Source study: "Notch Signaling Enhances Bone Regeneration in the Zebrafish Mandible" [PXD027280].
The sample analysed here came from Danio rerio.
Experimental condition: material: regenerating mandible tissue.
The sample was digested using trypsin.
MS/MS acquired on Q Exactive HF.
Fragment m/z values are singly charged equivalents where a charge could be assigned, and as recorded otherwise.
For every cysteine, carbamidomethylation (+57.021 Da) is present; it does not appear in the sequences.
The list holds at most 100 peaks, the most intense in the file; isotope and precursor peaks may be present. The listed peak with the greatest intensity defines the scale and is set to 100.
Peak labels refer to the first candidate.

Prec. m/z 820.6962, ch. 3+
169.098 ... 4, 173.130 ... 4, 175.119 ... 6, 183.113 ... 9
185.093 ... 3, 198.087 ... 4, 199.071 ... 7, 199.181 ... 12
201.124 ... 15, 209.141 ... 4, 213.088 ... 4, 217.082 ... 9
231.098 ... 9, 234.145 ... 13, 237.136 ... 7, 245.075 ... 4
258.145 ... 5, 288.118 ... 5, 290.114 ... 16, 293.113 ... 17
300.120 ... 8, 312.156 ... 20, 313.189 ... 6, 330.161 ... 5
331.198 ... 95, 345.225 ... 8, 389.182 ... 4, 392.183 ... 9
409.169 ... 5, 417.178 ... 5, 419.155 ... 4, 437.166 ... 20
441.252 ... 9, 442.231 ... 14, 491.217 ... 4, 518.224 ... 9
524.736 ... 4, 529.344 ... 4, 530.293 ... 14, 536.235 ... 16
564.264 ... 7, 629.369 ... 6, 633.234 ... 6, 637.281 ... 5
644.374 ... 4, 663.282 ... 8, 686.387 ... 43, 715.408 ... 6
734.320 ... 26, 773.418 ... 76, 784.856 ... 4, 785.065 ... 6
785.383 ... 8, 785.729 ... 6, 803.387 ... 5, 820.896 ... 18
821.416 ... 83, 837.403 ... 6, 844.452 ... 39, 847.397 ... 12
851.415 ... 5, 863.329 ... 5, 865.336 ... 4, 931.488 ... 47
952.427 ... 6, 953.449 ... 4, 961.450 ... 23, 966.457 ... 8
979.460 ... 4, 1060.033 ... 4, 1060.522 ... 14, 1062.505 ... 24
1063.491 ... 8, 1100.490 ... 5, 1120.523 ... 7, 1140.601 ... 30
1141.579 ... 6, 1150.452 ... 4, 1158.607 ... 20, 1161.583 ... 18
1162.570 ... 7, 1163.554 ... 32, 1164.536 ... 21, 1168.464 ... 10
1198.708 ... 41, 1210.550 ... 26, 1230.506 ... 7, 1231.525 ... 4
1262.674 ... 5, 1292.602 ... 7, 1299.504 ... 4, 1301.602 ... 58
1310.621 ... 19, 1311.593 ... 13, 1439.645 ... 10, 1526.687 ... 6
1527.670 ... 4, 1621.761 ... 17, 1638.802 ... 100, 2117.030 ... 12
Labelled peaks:
234.145 y2 +SK
331.198 y3 +P
530.293 y5 +AQ
629.369 y6 +V
686.387 y7 +G
773.418 y8 +S
844.452 y9 +A
931.488 y10 +S
1060.522 y11 +E
1161.583 y12 +T
1292.602 y13 +M
437.166 b4
536.235 b5 +V
637.281 b6 +T
1168.464 b11
1299.504 b12 +M
313.189 y3-H2O
441.252 y4-H2O
442.231 y4-NH3
290.114 b3-H2O
419.155 b4-H2O
518.224 b5-H2O
863.329 b8-H2O
1150.452 b11-H2O
409.169 a4
288.118 internal SEA
392.183 internal YEV
Rank 1: GSYEVTDESEAMTESASGVAQPSK, probability 99%
Precursor error: +0.9 ppm
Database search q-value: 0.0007
From protein: AHNAK nucleoprotein (ahnak, F1QZ50)
Location: 6363-6386
Species: Danio rerio
Observed mass: 2459.067 Da
Residues the ladder does not order: G1-E4, D7-A11, A20-Q21, S23-K24